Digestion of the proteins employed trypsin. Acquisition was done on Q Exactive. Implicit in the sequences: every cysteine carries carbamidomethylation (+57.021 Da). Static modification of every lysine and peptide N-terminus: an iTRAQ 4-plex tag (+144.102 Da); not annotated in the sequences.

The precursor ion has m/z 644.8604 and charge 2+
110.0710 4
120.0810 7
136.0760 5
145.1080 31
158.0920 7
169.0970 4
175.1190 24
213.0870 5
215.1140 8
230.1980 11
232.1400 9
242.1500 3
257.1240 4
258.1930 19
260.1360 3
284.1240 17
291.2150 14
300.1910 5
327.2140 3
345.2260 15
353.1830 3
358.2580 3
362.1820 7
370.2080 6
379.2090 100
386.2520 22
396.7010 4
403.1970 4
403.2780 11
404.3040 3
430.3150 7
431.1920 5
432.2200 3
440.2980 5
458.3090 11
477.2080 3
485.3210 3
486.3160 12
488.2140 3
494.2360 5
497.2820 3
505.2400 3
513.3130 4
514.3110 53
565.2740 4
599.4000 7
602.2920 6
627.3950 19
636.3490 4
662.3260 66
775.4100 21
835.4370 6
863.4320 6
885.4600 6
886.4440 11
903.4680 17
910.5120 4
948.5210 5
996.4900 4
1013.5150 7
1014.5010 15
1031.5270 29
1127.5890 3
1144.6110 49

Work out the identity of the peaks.
- y1 +R, 175.1190
- y2 +G, 232.1400
- y3 +F, 379.2090
- y4 +D, 494.2360
- y5 +A, 565.2740
- y6 +P, 662.3260
- y7 +L, 775.4100
- y8 +Q, 903.4680
- y9 +Q, 1031.5270
- b1 +L, 258.1930
- b2 +Q, 386.2520
- b3 +Q, 514.3110
- b4 +L, 627.3950
- b7 +PAD, 910.5120
- y1-NH3, 158.0920
- y2-NH3, 215.1140
- y3-NH3, 362.1820
- y4-NH3, 477.2080
- y8-H2O, 885.4600
- y8-NH3, 886.4440
- y9-H2O, 1013.5150
- y9-NH3, 1014.5010
- b3-NH3, 497.2820
- a1, 230.1980
- a2, 358.2580
- a3, 486.3160
- a4, 599.4000
- precursor-NH3++, 636.3490
- internal PA, 169.0970
- internal QL, 242.1500
- internal QQ, 257.1240
- internal PAD, 284.1240
- internal QQL, 370.2080
- internal PADF, 431.1920
- internal PADFG, 488.2140
- imm. F, 120.0810
- cleaved tag, 145.1080

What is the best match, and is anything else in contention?
- LQQLPADFGR 0.99

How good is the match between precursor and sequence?
Theoretical m/z = 644.8601, thus error = +0.4 ppm.

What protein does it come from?
Leucine-rich repeat-containing protein 59 (Lrrc59, Q922Q8), residues 74 to 83.